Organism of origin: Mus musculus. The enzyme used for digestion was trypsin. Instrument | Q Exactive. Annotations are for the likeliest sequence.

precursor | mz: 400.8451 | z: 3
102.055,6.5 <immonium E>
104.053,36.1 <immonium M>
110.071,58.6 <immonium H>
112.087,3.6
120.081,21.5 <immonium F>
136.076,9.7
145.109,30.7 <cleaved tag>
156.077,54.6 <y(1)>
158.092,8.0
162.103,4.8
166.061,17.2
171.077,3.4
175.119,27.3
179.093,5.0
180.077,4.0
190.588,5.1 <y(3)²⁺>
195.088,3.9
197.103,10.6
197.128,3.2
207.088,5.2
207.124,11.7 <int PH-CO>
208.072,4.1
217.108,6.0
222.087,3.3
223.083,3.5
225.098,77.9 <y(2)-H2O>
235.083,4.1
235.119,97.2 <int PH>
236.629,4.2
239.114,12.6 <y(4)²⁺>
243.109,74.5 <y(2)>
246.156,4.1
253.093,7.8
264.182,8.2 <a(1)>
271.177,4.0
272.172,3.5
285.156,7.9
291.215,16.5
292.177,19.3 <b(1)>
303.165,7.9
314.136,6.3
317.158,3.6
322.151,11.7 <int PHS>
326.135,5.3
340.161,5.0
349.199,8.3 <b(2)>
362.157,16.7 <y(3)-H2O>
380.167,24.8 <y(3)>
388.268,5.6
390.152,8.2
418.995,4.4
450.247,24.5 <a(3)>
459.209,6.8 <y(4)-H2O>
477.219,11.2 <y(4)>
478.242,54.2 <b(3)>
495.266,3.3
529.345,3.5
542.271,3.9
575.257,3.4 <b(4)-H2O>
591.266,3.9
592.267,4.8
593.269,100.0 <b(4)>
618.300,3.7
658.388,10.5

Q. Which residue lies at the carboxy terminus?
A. It is histidine (H).

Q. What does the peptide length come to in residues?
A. Residue count: 9.

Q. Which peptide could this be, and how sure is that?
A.
- [+144.1021]-FGEDMPHSH: high, 99%

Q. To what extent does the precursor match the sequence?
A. Calculated m/z 400.8457 implies an error of -1.4 ppm.